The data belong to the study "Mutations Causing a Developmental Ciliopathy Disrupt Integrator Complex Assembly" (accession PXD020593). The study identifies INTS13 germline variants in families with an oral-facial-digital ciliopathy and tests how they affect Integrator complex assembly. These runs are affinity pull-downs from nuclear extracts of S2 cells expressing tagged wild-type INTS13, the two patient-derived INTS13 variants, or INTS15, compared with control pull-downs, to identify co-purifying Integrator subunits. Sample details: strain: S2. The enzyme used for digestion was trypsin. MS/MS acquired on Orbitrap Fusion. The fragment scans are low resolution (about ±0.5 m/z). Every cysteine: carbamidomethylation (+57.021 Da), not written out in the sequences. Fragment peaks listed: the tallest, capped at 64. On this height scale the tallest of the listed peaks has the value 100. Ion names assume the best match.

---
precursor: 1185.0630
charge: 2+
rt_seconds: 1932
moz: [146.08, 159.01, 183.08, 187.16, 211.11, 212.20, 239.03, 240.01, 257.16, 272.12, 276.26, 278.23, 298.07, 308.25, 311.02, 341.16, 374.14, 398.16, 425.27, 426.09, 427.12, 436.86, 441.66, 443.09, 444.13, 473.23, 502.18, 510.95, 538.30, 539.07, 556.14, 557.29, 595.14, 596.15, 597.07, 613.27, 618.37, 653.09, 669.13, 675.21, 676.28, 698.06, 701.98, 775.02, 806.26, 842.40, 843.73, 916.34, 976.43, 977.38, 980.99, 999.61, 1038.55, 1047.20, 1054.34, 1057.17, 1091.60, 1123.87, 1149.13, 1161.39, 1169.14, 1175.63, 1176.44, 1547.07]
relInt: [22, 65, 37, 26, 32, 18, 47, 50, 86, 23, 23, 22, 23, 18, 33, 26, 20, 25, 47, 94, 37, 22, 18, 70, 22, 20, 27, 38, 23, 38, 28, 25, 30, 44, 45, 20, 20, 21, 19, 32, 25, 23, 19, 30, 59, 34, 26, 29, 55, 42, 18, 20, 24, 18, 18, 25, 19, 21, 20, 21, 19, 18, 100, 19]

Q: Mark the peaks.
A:
| m/z | ion |
|---|---|
| 276.26 | y2 |
| 618.37 | y5 |
| 675.21 | y6 |
| 806.26 | y7 |
| 976.43 | y9 |
| 1057.17 | y18++ |
| 257.16 | b2 |
| 443.09 | b3 |
| 556.14 | b4 |
| 613.27 | b5 |
| 239.03 | b2-H2O |
| 240.01 | b2-NH3 |
| 426.09 | b3-NH3 |
| 538.30 | b4-H2O |
| 539.07 | b4-NH3 |
| 595.14 | b5-H2O |
| 596.15 | b5-NH3 |
| 1176.44 | p-H2O++ |
| 159.01 | imm. W |
| 427.12 | b3-NH3 isotope |
| 444.13 | b3 isotope |
| 977.38 | y9 isotope |

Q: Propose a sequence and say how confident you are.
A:
1) QQWLGPIYYEDGIMGNDITR: very strong

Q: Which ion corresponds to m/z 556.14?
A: Peak m/z 556.14 -> b4: the first 4 residues (QQWL), charge 1+.

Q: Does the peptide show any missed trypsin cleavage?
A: The peptide contains none.

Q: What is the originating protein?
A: AMP deaminase (AMPdeam, X2JEY5, Drosophila melanogaster), residues 742 to 761 (not unique: other genes encoding it, 1).